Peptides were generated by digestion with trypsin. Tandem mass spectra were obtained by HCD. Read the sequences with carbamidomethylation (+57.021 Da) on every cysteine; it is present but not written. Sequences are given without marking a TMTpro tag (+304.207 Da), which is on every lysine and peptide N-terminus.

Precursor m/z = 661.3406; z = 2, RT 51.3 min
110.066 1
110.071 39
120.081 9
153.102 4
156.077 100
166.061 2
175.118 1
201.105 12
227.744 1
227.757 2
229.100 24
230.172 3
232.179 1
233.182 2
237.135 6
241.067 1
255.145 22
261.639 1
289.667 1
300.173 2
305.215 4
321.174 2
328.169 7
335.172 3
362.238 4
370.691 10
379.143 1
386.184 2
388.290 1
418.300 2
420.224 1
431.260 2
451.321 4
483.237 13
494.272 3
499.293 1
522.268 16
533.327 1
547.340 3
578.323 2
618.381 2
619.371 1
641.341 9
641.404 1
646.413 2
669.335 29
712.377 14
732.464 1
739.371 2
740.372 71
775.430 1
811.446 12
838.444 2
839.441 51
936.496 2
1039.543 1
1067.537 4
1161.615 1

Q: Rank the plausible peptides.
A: GCFAVPMVH (0.99)

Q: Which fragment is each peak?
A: 110.071 (immonium H), 120.081 (immonium F), 156.077 (y1), 201.105 (internal PM-CO), 229.100 (internal PM), 237.135 (y2-H2O), 255.145 (y2), 305.215 (intact tag), 328.169 (internal VPM), 362.238 (b1), 379.143 (internal CFA), 386.184 (y3), 483.237 (y4), 494.272 (a2), 522.268 (b2), 641.341 (a3), 669.335 (b3), 712.377 (a4), 740.372 (b4), 811.446 (a5), 839.441 (b5), 936.496 (b6), 1039.543 (a7), 1067.537 (b7)

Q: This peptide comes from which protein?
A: Procollagen galactosyltransferase 1 (COLGALT1, Q8NBJ5), residues 227 to 235.

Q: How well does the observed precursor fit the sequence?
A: The mass error is +1.7 ppm, as the calculated m/z is 661.3394.

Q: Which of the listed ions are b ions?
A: b1, b2, b3, b4, b5, b6 and b7.